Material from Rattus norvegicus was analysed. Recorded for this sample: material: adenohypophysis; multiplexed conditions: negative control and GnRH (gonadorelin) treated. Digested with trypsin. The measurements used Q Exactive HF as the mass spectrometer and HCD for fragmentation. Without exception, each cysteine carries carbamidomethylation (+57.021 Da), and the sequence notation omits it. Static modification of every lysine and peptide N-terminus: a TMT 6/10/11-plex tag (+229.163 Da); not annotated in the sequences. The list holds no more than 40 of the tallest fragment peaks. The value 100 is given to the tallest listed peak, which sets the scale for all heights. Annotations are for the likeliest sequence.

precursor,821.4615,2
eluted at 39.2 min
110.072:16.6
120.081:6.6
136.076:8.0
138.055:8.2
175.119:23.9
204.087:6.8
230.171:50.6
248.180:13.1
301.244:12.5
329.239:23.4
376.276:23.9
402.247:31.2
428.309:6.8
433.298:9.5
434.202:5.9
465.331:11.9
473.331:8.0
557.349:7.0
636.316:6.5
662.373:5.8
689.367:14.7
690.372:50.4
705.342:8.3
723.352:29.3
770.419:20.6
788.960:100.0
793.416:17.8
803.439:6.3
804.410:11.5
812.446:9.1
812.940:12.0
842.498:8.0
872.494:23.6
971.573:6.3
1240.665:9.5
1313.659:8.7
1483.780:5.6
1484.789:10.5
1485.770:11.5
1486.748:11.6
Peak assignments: 175.12 is y1, 230.17 is intact tag, 301.24 is a1, 329.24 is b1, 402.25 is y3, 428.31 is b2, 557.35 is b3, 770.42 is y7, 812.45 is precursor-H2O 2+, 812.94 is precursor-NH3 2+, 872.49 is b6, 971.57 is b7, 1240.67 is b10, 1313.66 is y12
Best candidate: VVESLDVGPN[Deamidated]QVR
Estimated confidence: strong, 90%
Calculated monoisotopic mass: 1640.8936 Da
Explained intensity: 37%
Order not shown by the fragments: S4-D6, G8-N10, Q11-V12